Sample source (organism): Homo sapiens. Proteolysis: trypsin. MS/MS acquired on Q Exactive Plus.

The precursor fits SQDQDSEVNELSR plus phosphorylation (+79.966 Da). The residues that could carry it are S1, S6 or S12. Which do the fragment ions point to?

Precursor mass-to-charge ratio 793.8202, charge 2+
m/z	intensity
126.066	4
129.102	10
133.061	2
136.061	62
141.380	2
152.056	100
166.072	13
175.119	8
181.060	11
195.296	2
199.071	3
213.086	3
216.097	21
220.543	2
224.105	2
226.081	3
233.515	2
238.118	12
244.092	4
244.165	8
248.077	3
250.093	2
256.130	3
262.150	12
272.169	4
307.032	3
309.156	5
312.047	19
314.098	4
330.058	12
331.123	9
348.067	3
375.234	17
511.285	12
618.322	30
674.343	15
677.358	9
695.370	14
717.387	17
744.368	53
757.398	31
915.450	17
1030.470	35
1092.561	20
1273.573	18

S6 accounts for b(2) at 216.097 and b(3) at 331.123, which S1 cannot do. Modification at S6 explains y(3) at 375.234, y(5) at 618.322 and y(6) at 717.387; modification at S12 does not. The site of modification is S6; the peptide is SQDQDS[Phospho]EVNELSR.

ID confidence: confident
Ions assigned: 1030.470 -> y(9)-H3PO4 | 618.322 -> y(5) | 216.097 -> b(2) | 1273.573 -> y(11)-H3PO4 | 915.450 -> y(8)-H3PO4 | 717.387 -> y(6) | 375.234 -> y(3) | 262.150 -> y(2) | 331.123 -> b(3) | 175.119 -> y(1) | 314.098 -> b(3)-NH3 | 199.071 -> b(2)-NH3